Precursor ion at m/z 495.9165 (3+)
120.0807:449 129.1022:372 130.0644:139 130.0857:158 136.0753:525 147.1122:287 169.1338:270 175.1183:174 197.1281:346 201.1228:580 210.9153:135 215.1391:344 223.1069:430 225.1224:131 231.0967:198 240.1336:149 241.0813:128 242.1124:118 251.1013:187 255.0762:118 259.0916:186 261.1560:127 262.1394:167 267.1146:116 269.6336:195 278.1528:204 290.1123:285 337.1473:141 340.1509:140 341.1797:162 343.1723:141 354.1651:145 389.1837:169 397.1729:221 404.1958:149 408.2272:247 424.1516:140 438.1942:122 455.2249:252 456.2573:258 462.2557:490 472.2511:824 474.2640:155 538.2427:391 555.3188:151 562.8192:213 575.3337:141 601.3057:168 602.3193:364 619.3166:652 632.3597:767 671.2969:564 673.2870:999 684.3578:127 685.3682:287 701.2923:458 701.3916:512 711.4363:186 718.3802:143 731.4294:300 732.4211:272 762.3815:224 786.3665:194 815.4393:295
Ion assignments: y1 +K at 147.1122, y2 +N at 261.1560, y4 +PN at 472.2511, y5 +F at 619.3166, y6 +V at 718.3802, y7 +P at 815.4393, y7(2+) at 408.2272, b3 +PGS at 242.1124, b4 +V at 341.1797, b5 +N at 455.2249, b7 +TD at 671.2969, y1-18 at 129.1022, y1-17 at 130.0857, b5-17 at 438.1942, imm F at 120.0807
Proposed sequence: PGSVNTDPVFPNNK - 99%
Modifications: none
Elemental formula: C65H100N18O22
Monoisotopic mass: 1484.7260 Da
Share of listed intensity explained: 27%
Neutral mass: 1484.728 Da

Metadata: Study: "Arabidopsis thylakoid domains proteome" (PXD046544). Biological source: Arabidopsis thaliana. Recorded for this sample: strain: Col-0; genotype: wild type; material: thylakoid stroma lamellae fraction. Proteolysis: trypsin. Instrument = Q Exactive; fragmentation = HCD.